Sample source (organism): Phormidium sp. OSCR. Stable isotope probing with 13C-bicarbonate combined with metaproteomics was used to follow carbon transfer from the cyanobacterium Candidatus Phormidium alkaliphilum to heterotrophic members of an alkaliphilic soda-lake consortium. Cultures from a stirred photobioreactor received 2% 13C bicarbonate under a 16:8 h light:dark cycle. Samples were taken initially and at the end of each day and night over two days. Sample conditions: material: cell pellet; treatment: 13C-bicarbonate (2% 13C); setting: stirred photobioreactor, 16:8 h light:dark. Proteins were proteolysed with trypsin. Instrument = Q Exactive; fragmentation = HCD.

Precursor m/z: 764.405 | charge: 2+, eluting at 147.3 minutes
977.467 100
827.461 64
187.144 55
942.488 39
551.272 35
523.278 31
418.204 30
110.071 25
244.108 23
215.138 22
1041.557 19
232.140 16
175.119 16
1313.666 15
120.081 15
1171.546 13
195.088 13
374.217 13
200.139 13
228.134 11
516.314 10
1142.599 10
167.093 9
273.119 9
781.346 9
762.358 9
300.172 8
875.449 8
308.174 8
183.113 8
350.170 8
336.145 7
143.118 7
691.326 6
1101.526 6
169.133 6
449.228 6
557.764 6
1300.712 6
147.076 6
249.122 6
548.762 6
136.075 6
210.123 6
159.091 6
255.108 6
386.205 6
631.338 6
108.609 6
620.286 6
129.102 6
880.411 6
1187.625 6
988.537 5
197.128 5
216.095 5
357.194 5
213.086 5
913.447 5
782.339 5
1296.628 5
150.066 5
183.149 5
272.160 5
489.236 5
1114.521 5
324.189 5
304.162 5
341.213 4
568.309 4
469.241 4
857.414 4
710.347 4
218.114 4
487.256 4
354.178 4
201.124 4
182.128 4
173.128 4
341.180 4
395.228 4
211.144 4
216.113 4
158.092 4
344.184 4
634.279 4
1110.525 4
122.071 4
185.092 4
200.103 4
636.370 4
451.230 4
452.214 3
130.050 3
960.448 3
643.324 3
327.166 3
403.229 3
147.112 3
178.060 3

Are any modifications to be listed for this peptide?
No, none.

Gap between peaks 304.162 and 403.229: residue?
The match is valine (V): gap 99.067, residue mass 99.068.

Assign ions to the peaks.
[(175.119, "y1"), (304.162, "y2"), (403.229, "y3"), (516.314, "y4"), (631.338, "y5"), (827.461, "y7"), (942.488, "y8"), (1041.557, "y9"), (1142.599, "y10"), (1313.666, "y12"), (215.138, "b2"), (272.160, "b3"), (386.205, "b4"), (487.256, "b5"), (158.092, "y1-NH3"), (197.128, "b2-H2O"), (469.241, "b5-H2O"), (568.309, "b6-H2O"), (187.144, "a2"), (255.108, "internal-GNT-H2O"), (273.119, "internal-GNT")]

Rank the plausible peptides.
TLGNTVDPVDLVER
ID confidence: confident